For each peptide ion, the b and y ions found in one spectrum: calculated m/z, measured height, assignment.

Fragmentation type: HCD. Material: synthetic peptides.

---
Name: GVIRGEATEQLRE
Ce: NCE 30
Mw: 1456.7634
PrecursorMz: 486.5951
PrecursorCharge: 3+
mz_values: [157.097, 304.162, 417.246, 545.304, 612.346, 651.344, 674.347, 683.383, 775.394, 784.431, 913.474]
intensity_values: [16, 24, 37, 92, 42, 100, 66, 50, 21, 29, 11]
ann: ["b2", "y2", "y3", "y4", "b6", "y11²⁺", "y5", "b7", "y6", "b8", "b9"]

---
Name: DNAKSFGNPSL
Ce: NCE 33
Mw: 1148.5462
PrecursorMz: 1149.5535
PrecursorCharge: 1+
mz_values: [219.134, 230.077, 301.114, 316.187, 429.209, 430.230, 487.251, 516.241, 634.320, 663.310, 720.331, 721.352, 834.374, 849.446, 920.484, 931.427, 1018.459, 1034.526]
intensity_values: [7, 78, 65, 100, 32, 10, 4, 73, 9, 32, 40, 15, 68, 23, 10, 9, 8, 6]
ann: ["y2", "b2", "b3", "y3", "b4", "y4", "y5", "b5", "y6", "b6", "b7", "y7", "b8", "y8", "y9", "b9", "b10", "y10"]

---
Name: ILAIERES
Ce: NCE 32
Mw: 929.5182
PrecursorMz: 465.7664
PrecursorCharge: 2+
mz_values: [227.175, 298.213, 391.194, 520.236, 633.320, 704.357, 817.441]
intensity_values: [17, 4, 5, 12, 20, 100, 27]
ann: ["b2", "b3", "y3", "y4", "y5", "y6", "y7"]